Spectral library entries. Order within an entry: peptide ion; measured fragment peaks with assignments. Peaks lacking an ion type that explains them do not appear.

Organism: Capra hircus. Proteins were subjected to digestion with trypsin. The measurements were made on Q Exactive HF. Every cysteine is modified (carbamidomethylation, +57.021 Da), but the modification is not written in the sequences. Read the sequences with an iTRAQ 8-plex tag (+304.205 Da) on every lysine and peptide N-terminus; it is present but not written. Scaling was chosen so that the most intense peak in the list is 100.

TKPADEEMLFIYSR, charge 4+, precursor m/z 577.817
```text
m/z: 690.381; RelativeIntensity: 100; ion: b7++
m/z: 685.367; RelativeIntensity: 96; ion: y5+
m/z: 561.339; RelativeIntensity: 90; ion: b5++
m/z: 419.780; RelativeIntensity: 89; ion: b2++
m/z: 425.214; RelativeIntensity: 65; ion: y3+
m/z: 538.298; RelativeIntensity: 64; ion: y4+
m/z: 104.053; RelativeIntensity: 52; ion: imm M
m/z: 625.860; RelativeIntensity: 43; ion: b6++
m/z: 233.165; RelativeIntensity: 39; ion: int(LF-CO)
m/z: 175.119; RelativeIntensity: 36; ion: y1+
m/z: 798.451; RelativeIntensity: 30; ion: y6+
m/z: 136.076; RelativeIntensity: 27; ion: imm Y
m/z: 102.055; RelativeIntensity: 25; ion: imm E
m/z: 284.124; RelativeIntensity: 24; ion: int(PAD)
m/z: 261.160; RelativeIntensity: 24; ion: int(LF)
m/z: 245.125; RelativeIntensity: 23; ion: y2-NH3+
m/z: 408.189; RelativeIntensity: 20; ion: y3-NH3+
m/z: 755.901; RelativeIntensity: 19; ion: b8++
m/z: 503.825; RelativeIntensity: 15; ion: b4++
m/z: 262.151; RelativeIntensity: 14; ion: y2+
m/z: 305.209; RelativeIntensity: 13; ion: intact tag
m/z: 413.166; RelativeIntensity: 12; ion: int(PADE)
m/z: 158.093; RelativeIntensity: 12; ion: y1-NH3+
m/z: 406.254; RelativeIntensity: 11; ion: b1+
m/z: 410.775; RelativeIntensity: 11; ion: b2-H2O++
m/z: 929.492; RelativeIntensity: 11; ion: y7+
m/z: 542.210; RelativeIntensity: 11; ion: int(PADEE)
```
Probability correct: 99%

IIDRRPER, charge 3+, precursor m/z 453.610
```text
m/z: 175.119; RelativeIntensity: 100; ion: y1+
m/z: 348.699; RelativeIntensity: 48; ion: y5-NH3++
m/z: 418.294; RelativeIntensity: 42; ion: b1+
m/z: 401.211; RelativeIntensity: 29; ion: y3+
m/z: 112.087; RelativeIntensity: 27; ion: imm R-NH3
m/z: 357.212; RelativeIntensity: 24; ion: y5++
m/z: 279.160; RelativeIntensity: 24; ion: y4++
m/z: 447.935; RelativeIntensity: 22; ion: parent-NH3+++
m/z: 646.407; RelativeIntensity: 19; ion: b3+
m/z: 447.605; RelativeIntensity: 16; ion: parent-H2O+++
m/z: 157.109; RelativeIntensity: 13; ion: y1-H2O+
```
Probability correct: 98%

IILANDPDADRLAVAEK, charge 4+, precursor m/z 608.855
```text
m/z: 418.293; RelativeIntensity: 100; ion: b1+
m/z: 531.376; RelativeIntensity: 83; ion: b2+
m/z: 451.315; RelativeIntensity: 38; ion: y1+
m/z: 305.209; RelativeIntensity: 36; ion: intact tag
m/z: 744.918; RelativeIntensity: 28; ion: y11++
m/z: 644.462; RelativeIntensity: 26; ion: b3+
m/z: 639.383; RelativeIntensity: 18; ion: y9++ iso1
m/z: 102.055; RelativeIntensity: 17; ion: imm E
m/z: 638.879; RelativeIntensity: 15; ion: y9++
m/z: 580.355; RelativeIntensity: 14; ion: y2+
m/z: 390.297; RelativeIntensity: 10; ion: a1+
m/z: 651.403; RelativeIntensity: 10; ion: y3+
```
Probability correct: 99%

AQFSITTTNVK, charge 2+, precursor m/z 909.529
```text
m/z: 376.246; RelativeIntensity: 100; ion: b1+
m/z: 504.305; RelativeIntensity: 74; ion: b2+
m/z: 451.314; RelativeIntensity: 60; ion: y1+
m/z: 738.405; RelativeIntensity: 50; ion: b4+
m/z: 651.373; RelativeIntensity: 37; ion: b3+
m/z: 720.394; RelativeIntensity: 33; ion: b4-H2O+
m/z: 851.490; RelativeIntensity: 28; ion: b5+
m/z: 623.378; RelativeIntensity: 22; ion: a3+
m/z: 476.310; RelativeIntensity: 21; ion: a2+
m/z: 305.209; RelativeIntensity: 20; ion: intact tag
m/z: 550.385; RelativeIntensity: 18; ion: y2+
m/z: 952.537; RelativeIntensity: 17; ion: b6+
m/z: 967.572; RelativeIntensity: 14; ion: y6+
m/z: 833.473; RelativeIntensity: 14; ion: b5-H2O+
m/z: 934.531; RelativeIntensity: 13; ion: b6-H2O+
m/z: 765.474; RelativeIntensity: 13; ion: y4+
m/z: 664.423; RelativeIntensity: 12; ion: y3+
m/z: 1268.679; RelativeIntensity: 12; ion: b9+
m/z: 348.251; RelativeIntensity: 11; ion: a1+
m/z: 866.524; RelativeIntensity: 11; ion: y5+
m/z: 823.495; RelativeIntensity: 10; ion: a5+
m/z: 1035.574; RelativeIntensity: 10; ion: b7-H2O+
m/z: 710.415; RelativeIntensity: 8; ion: a4+
m/z: 1167.682; RelativeIntensity: 8; ion: y8+
```
Probability correct: 99%